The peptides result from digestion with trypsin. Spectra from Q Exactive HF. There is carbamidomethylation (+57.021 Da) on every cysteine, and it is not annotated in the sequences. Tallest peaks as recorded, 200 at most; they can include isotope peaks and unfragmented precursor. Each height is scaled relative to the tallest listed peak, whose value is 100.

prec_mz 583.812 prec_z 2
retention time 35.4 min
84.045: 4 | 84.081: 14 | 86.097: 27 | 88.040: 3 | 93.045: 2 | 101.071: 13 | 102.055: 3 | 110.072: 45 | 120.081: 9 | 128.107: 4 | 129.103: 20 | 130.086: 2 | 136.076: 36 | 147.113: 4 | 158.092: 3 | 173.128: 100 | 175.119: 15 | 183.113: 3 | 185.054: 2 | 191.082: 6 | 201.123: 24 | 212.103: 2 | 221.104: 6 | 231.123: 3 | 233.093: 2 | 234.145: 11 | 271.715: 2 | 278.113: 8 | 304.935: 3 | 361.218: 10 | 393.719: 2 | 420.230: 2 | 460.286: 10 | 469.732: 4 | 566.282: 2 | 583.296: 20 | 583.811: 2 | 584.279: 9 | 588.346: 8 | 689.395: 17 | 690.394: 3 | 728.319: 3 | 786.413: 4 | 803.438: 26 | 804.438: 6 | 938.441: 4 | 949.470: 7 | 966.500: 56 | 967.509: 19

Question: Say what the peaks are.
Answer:
- 175.119: y1
- 361.218: y3
- 460.286: y4
- 588.346: y5
- 689.395: y6
- 803.438: y7
- 966.500: y8
- 201.123: b2
- 158.092: y1-NH3
- 786.413: y7-NH3
- 949.470: y8-NH3
- 183.113: b2-H2O
- 173.128: a2
- 583.811: prec++
- 278.113: int YN
- 84.045: imm(Q-NH3)
- 101.071: imm(Q)
- 136.076: imm(Y)
- 690.394: y6 isotope
- 804.438: y7 isotope
- 967.509: y8 isotope

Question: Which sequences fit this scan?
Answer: TVYNTQVSVR
Posterior probability: 99%

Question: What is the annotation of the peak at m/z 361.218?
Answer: Peak m/z 361.218 -> y3: the last 3 residues (SVR), charge 1+.

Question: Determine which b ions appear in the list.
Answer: b2.

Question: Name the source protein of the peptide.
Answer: Uncharacterized protein (DPMN_057008, A0A9D4HTS2), residues 22 to 31.

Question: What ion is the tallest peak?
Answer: It is a2 at m/z 173.128: the first 2 residues (TV), charge 1+, minus CO.